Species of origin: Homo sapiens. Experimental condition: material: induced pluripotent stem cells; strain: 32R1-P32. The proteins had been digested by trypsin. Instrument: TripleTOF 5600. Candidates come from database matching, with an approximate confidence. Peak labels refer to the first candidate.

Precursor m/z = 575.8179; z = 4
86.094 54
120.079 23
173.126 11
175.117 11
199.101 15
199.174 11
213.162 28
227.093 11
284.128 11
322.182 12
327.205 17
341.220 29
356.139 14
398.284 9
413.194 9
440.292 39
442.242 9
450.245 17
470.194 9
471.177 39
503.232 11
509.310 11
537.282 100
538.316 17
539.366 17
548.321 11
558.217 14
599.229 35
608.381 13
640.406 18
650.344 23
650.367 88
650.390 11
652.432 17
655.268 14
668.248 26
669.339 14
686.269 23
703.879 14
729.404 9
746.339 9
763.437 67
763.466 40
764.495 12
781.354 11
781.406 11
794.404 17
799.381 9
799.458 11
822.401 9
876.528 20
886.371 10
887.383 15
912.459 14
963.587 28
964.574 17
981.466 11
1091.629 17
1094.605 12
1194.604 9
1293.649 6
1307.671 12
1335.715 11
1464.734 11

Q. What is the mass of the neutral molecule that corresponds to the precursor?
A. 2299.242 Da. Working: subtract the proton mass 1.00728 from the m/z, then multiply by 4.

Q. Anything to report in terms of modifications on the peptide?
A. No.

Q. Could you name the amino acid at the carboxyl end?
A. That is arginine (R).

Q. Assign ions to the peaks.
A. 86.094 [Imm-L/I], 120.079 [Imm-F], 175.117 [y1], 213.162 [b2], 322.182 [y2], 341.220 [GGLL internal], 450.245 [y3], 537.282 [y4], 599.229 [PEEDQ internal], 650.367 [y5], 652.432 [b7], 763.437 [y6], 781.406 [y13²⁺], 876.528 [y7], 1091.629 [y9], 1094.605 [b11], 1335.715 [y11], 1464.734 [y12]

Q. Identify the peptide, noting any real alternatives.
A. LVVGGLLSPEEDQSLLLSQFR
Confidence: confident

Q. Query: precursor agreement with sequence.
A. Computed m/z 575.8179, giving +0.1 ppm error.